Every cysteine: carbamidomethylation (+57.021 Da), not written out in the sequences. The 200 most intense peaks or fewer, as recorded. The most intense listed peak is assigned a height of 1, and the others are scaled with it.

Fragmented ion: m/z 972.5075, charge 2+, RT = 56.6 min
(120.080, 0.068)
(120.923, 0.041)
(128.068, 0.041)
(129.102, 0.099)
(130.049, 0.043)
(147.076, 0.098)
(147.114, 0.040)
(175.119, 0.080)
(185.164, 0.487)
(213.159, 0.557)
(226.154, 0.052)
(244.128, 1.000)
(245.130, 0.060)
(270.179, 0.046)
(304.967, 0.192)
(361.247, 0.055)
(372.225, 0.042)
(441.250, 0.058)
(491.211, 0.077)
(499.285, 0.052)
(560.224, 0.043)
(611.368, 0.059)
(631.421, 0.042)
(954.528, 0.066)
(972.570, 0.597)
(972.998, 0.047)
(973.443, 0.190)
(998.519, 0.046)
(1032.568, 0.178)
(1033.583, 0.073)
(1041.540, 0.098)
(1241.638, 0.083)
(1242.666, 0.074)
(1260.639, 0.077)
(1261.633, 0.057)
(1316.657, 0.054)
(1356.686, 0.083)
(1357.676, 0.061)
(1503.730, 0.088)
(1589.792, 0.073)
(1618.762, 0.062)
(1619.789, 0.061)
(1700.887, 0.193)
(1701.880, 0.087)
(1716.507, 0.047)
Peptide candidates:
1) IVIDFDSINSRPSQKPQ - 99%
Modifications: none
Monoisotopic mass: 1943.0112 Da
Precursor error: -5.5 ppm
Matched intensity: 59%
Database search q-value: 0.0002
Protein match: Deoxycytidylate deaminase (Dctd, Q8K2D6)
Neutral mass: 1943.000 Da
Ion assignments:
244.13  y2
213.16  b2
185.16  a2
1700.89  b15
1041.54  y9
147.08  y1
1503.73  y13
1701.88  b15 isotope
1241.64  y11
1356.69  y12
491.21  internal IDFD
1260.64  b11
1242.67  b11-H2O
120.08  immonium F
1618.76  y14
245.13  y2 isotope
1261.63  b11 isotope
226.15  internal KP
130.05  y1-NH3
372.23  y3

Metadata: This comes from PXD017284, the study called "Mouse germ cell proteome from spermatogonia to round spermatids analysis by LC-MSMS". The material is from Mus musculus. Sample conditions: material: male germ cells; fraction: fraction 4. Proteolysis: trypsin. Instrument used: Q Exactive HF. Fragmentation used: HCD.